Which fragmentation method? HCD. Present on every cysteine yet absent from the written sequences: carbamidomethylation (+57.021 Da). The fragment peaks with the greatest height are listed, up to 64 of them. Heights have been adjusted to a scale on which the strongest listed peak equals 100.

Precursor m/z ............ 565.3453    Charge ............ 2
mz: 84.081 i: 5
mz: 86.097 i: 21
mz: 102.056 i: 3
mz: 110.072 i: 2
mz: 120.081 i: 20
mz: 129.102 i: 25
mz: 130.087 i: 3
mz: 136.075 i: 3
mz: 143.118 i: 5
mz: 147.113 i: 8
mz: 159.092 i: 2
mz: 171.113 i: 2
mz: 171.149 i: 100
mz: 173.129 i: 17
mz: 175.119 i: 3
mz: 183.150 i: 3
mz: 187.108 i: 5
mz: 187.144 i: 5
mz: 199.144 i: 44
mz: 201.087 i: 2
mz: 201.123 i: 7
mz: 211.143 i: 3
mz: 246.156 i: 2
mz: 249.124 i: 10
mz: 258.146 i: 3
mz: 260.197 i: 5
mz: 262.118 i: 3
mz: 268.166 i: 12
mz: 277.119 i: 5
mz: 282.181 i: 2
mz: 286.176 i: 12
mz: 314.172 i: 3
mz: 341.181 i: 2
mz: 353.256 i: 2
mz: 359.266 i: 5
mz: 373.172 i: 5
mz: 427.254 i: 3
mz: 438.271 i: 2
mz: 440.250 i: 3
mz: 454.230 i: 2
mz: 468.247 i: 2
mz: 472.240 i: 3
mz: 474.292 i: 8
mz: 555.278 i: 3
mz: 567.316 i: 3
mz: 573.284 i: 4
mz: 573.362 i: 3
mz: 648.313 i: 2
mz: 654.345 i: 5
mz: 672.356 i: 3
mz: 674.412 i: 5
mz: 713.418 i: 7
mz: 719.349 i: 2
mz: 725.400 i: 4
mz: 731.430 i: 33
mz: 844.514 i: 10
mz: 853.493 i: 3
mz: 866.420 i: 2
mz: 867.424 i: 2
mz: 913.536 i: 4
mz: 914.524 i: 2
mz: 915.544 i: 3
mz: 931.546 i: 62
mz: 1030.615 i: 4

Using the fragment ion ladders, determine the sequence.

At charge 2+, a precursor m/z of 565.3453 gives a neutral mass of 1128.676 Da.

y ions, from the C-terminus, starting at water plus a proton (19.018):
y1 147.113: +128.095 = K
y2 260.197: +113.084 = L/I
y3 359.266: +99.069 = V
y4 474.292: +115.026 = D
y5 573.362: +99.070 = V
y6 674.412: +101.050 = T
y7 731.430: +57.018 = G
y8 844.514: +113.084 = L/I
y9 931.546: +87.032 = S
y10 1030.615: +99.069 = V
Beyond the last y ion, up to the whole peptide (MH+): 99.07 = V

The b ladder begins at 1.007 (a proton) and is read from the N-terminus:
b2 199.144: +198.137 = tentatively V + V
b3 286.176: +87.032 = S

Sequence matched: VVSLGTVDVLK (theoretical mass 1128.675 Da). The masses do not tell L from I, so that choice is not read from the ladders.

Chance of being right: 0.99
Peak labels:
147.113 → y1+
260.197 → y2+
359.266 → y3+
474.292 → y4+
573.362 → y5+
674.412 → y6+
731.430 → y7+
844.514 → y8+
931.546 → y9+
1030.615 → y10+
199.144 → b2+
286.176 → b3+
129.102 → y1-H2O+
130.087 → y1-NH3+
713.418 → y7-H2O+
913.536 → y9-H2O+
914.524 → y9-NH3+
268.166 → b3-H2O+
438.271 → b5-H2O+
171.149 → a2+
143.118 → int LG-CO
171.113 → int LG
173.129 → int SL-CO
187.108 → int VS
201.123 → int SL
258.146 → int SLG
314.172 → int VDV
373.172 → int GTVD
427.254 → int VDVL
84.081 → Imm-K-NH3
86.097 → Imm-L/I